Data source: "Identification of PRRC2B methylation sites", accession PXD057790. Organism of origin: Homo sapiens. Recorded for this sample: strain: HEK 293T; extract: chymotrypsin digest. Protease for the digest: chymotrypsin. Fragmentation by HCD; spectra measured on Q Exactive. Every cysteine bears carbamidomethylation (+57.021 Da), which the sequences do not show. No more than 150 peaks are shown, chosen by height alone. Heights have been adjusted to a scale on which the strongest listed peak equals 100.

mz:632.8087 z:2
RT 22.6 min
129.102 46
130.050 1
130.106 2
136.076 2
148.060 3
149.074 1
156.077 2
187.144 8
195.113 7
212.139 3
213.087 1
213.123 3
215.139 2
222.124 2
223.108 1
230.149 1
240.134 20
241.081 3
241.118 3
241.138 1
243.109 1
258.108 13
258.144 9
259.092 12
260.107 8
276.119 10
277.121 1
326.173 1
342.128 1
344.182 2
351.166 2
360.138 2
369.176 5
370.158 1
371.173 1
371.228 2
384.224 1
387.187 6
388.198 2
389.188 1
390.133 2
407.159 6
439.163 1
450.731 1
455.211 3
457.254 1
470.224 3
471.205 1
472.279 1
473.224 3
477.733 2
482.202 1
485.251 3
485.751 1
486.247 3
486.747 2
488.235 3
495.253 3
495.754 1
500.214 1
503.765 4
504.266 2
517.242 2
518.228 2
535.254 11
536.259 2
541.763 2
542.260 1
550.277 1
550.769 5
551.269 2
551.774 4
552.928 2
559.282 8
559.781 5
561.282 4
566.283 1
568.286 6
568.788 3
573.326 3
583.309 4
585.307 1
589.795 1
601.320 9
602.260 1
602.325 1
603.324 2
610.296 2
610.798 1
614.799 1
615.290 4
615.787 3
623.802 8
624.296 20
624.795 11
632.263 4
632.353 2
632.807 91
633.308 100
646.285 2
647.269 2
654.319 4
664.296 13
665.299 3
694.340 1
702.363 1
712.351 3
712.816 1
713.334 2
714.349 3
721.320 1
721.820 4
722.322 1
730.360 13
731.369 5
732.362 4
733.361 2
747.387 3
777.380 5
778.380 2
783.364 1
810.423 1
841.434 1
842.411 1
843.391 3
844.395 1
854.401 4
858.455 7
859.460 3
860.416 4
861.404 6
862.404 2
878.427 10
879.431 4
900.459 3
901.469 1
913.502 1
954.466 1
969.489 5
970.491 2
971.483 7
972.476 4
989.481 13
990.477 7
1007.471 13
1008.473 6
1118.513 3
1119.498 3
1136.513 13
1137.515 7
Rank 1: KEETIEKMQE, probability 0.99
Mods: none; Calculated mass: 1263.6017 Da; Error: +0.9 ppm; Explained intensity: 72%; Backbone bonds with an ion: 9 of 9; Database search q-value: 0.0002; Taxon: Homo sapiens; Precursor neutral mass: 1263.603 Da; Residues whose order the peaks leave open: none
Fragment annotation:
ion	m/z
prec^2+ M+1	633.31
prec^2+	632.81
b2-18	240.13
prec-17^2+	624.30
b6	730.36
y8	1007.47
y2-18	258.11
y9	1136.51
y5	664.30
y2-17	259.09
y4	535.25
prec-17^2+ M+1	624.80
y2	276.12
y7	878.43
b2	258.14
b5	601.32
b9^2+	559.28
int. TI-28	187.14
prec-18^2+	623.80
int. MQ	260.11
b8-18	971.48
b7	858.46
y9 M+1	1137.52
b3	387.19
y3	407.16
y7-17	861.40
y8 M+1	1008.47
y6	777.38
b3-18	369.18
b6 M+1	731.37
b9^2+ M+1	559.78
b9-17^2+	550.77
b5-18	583.31
y7 M+1	879.43
y7-18	860.42
b8-18^2+	486.25
b2-17	241.12
b7 M+1	859.46
b8^2+	495.25
int. EETI	473.22
b4-18	470.22
y5 M+1	665.30
b6-18	712.35
b4	488.24
a5	573.33
y1	148.06
b6-17	713.33
y3-17	390.13
y4-18	517.24
int. TI	215.14
y4 M+1	536.26
y6 M+1	778.38
y4-17	518.23
int. ETI	344.18
int. KMQ	388.20
y5-18	646.29
b9-17^2+ M+1	551.27
b8-18^2+ M+1	486.75
y5-17	647.27
int. IEK	371.23
y7-17 M+1	862.40
int. EET	360.14
a2	230.15
int. EKM-18	371.17
b3-17	370.16
int. EKM	389.19
b5 M+1	602.33
b9-18^2+	550.28
int. ETI-18	326.17
b7-17	841.43
b8^2+ M+1	495.75
a6	702.36
b2-18 M+1	241.14
y1-18	130.05
int. TIEK	472.28
int. EET-18	342.13
b4-17	471.21
y2 M+1	277.12